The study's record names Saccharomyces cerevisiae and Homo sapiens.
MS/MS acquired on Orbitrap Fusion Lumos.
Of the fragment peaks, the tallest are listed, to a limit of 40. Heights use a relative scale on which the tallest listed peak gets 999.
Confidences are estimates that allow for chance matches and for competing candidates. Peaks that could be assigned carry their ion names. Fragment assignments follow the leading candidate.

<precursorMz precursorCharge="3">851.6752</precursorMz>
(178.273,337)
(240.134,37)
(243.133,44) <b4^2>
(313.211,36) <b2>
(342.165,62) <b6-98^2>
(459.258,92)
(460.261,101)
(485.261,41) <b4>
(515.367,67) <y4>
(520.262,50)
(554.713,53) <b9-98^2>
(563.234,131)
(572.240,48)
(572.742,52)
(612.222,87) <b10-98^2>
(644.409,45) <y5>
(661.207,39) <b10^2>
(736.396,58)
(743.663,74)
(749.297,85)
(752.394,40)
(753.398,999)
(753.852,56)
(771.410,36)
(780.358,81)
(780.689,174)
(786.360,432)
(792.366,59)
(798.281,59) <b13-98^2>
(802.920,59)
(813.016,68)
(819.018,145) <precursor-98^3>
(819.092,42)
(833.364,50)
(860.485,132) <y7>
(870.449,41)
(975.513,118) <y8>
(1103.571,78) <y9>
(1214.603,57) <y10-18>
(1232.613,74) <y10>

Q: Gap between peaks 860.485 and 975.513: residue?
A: Gap of 115.028 observed, consistent with residue mass 115.027 for aspartate (D).

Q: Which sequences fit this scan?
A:
1. RRGDS[Phospho]ES[Phospho]EEDEQDSEEVRLK, 99%

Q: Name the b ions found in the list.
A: b2, b4 and b10.